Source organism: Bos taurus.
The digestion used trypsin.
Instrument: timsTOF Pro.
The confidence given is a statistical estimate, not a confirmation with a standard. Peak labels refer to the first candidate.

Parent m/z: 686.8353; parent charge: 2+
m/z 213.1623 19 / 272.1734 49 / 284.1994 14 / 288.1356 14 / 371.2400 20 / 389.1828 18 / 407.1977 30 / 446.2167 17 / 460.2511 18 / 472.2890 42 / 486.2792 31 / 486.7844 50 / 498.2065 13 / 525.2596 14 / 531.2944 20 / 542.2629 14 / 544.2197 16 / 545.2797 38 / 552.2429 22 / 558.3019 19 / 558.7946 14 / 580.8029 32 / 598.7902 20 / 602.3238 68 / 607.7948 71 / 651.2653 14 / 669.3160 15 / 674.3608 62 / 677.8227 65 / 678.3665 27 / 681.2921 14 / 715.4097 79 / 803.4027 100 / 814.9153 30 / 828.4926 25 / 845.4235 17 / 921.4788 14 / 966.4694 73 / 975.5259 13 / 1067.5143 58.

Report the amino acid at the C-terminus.
The residue is arginine (R).

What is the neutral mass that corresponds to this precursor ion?
1371.656 Da = 2 × (m/z − 1.00728).

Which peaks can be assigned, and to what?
{"y2": 272.17, "y3": 371.24, "y4": 472.29, "y5": 674.36, "y6": 803.40, "y7": 966.47, "y8": 1067.51, "y9++": 607.79, "b4": 407.20, "y8-H2O++": 525.26, "y9-H2O++": 598.79, "b3-H2O": 288.14, "b4-H2O": 389.18, "b5-H2O": 552.24, "b6-H2O": 681.29, "p-H2O++": 677.82}

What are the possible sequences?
{"GTFTYEW[+15.9949]TVPR": "strong"}

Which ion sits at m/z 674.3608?
m/z 674.3608 = y5; the last 5 residues (WTVPR), charge 1+.